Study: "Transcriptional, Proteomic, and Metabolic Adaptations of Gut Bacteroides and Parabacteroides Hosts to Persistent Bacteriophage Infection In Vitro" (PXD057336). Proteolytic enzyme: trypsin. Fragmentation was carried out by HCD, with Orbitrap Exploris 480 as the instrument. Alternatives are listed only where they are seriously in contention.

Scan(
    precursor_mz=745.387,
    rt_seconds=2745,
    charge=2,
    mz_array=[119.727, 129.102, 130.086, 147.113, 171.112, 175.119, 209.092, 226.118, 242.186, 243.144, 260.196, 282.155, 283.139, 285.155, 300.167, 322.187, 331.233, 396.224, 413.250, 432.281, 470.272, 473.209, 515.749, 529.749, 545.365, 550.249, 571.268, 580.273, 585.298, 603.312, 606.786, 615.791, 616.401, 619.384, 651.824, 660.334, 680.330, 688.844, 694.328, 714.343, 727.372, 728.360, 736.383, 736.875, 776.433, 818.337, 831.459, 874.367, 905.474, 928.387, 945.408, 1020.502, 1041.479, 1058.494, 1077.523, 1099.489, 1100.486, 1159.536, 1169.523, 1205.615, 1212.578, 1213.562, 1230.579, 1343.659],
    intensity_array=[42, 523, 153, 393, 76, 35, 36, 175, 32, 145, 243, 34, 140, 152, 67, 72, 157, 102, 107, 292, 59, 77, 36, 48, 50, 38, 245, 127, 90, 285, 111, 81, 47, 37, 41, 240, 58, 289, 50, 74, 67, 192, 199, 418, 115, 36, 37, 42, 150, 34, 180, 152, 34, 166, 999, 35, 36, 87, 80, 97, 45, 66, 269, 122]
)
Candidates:
1. LGNKGDEC[Carbamidomethyl]AITAIK (prob. 99%)
Modifications: carbamidomethylation on C8
Chemical formula: C62H108N18O22S
Monoisotopic mass: 1488.7606 Da
Explained intensity: 85%
Bond coverage: 13 of 13
Order not shown by the fragments: none
Annotated peaks:
129.10  y(1)-H2O
130.09  y(1)-NH3
147.11  y(1)
171.11  b(2)
242.19  y(2)-H2O
243.14  int(NK)
260.20  y(2)
285.16  b(3)
300.17  int(GNK)
331.23  y(3)
396.22  b(4)-NH3
413.25  b(4)
432.28  y(4)
470.27  b(5)
473.21  b(9) 2+
529.75  b(10) 2+
545.37  y(5)
571.27  b(11)-H2O 2+
580.27  b(11) 2+
585.30  b(6)
603.31  y(11) 2+
606.79  b(12)-H2O 2+
615.79  b(12) 2+
616.40  y(6)
651.82  y(12)-NH3 2+
660.33  y(12) 2+
680.33  y(13)-NH3 2+
688.84  y(13) 2+
714.34  b(7)
736.38  precursor-H2O 2+
736.88  precursor-NH3 2+
776.43  y(7)
874.37  b(8)
905.47  y(8)
928.39  b(9)-NH3
945.41  b(9)
1020.50  y(9)
1058.49  b(10)
1077.52  y(10)
1159.54  b(11)
1205.62  y(11)
1230.58  b(12)
1343.66  b(13)